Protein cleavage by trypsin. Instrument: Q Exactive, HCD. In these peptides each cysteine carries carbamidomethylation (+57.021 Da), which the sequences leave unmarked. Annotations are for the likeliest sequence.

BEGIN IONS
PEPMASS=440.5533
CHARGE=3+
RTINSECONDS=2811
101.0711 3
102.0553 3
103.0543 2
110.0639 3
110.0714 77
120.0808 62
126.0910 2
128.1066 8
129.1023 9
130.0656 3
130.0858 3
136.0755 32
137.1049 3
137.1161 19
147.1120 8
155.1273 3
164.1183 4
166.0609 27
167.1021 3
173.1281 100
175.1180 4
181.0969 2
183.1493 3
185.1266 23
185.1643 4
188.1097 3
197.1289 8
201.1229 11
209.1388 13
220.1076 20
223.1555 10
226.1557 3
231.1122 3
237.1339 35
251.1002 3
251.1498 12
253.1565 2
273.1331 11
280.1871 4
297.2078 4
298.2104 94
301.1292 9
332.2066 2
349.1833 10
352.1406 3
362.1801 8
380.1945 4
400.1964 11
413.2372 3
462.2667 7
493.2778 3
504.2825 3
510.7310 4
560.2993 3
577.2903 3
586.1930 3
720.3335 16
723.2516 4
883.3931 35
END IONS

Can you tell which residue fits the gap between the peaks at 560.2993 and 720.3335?
The peaks are 160.0342 apart, matching cysteine (C) with carbamidomethylation with residue mass 160.0306.

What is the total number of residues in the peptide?
It contains 10 residues.

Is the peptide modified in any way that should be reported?
Yes, record a heavy SILAC label on R10.

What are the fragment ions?
y1 (185.1266), y2 (298.2104), y3 (413.2372), y4 (560.2993), y5 (720.3335), y6 (883.3931), y7^2 (510.7310), b2 (201.1229), a2 (173.1281), int(VH-28) (209.1388), int(VH) (237.1339), int(HY-28) (273.1331), int(HY) (301.1292), int(VHY) (400.1964), int(YCFD) (586.1930), imm. H (110.0714), imm. F (120.0808), imm. Y (136.0755)

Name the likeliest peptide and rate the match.
SLVHYCFDLR(+10.01)
Posterior probability: 0.99
Other possibilities: none in contention

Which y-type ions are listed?
y1, y2, y3, y4, y5, y6 and y7.